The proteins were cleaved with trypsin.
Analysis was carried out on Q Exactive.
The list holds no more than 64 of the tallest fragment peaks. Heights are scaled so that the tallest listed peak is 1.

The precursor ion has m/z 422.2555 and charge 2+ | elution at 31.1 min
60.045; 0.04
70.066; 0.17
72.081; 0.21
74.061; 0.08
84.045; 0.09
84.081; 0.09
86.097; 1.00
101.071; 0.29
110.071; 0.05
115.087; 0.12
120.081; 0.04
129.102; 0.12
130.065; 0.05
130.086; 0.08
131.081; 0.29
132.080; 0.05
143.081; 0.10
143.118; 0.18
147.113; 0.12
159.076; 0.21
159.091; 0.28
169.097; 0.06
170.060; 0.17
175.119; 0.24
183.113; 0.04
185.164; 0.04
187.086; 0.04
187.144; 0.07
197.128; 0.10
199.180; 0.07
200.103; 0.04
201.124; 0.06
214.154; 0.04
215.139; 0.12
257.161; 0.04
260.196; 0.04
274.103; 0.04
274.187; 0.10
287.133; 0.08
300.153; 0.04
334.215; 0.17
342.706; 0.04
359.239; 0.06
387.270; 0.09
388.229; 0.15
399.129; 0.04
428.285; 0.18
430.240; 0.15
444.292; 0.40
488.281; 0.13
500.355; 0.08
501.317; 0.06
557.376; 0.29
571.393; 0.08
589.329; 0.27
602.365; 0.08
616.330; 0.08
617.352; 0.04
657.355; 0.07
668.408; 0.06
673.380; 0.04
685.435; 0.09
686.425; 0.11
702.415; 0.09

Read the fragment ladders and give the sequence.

The neutral mass is 842.496 Da for the 2+ precursor at m/z 422.2555.

Stepping through the y ions from the C-terminus, beginning from water plus a proton (19.018):
y1 175.119: +156.101 = R
y2 274.187: +99.068 = V
y3 387.270: +113.083 = L/I
y4 444.292: +57.022 = G
y5 557.376: +113.084 = L/I
y6 685.435: +128.059 = Q
Step from the final y ion to the whole peptide (MH+): 158.07 = tentatively A + S, or G + T, order unknown

Start at 1.007 (a proton) and follow the b series from the N-terminus:
b2 159.076: +158.069 = tentatively A + S, or G + T, order unknown
b3 287.133: +128.057 = Q

Putting the steps together: <gap 158.069>QLGLVR. This is not a full sequence. L is written for L/I.

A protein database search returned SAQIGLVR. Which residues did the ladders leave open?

158.069: SA, 158.069 by calculation
Whole peptide: calculated 842.497 Da, measured 842.496.

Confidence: 99%
Marked peaks: {"60.05": "a1", "72.08": "imm V", "84.05": "imm Q-NH3", "86.10": "imm L/I", "101.07": "imm Q", "131.08": "a2", "159.08": "b2", "175.12": "y1", "257.16": "y2-NH3", "274.19": "y2", "287.13": "b3", "387.27": "y3", "444.29": "y4", "557.38": "y5", "668.41": "y6-NH3", "685.44": "y6"}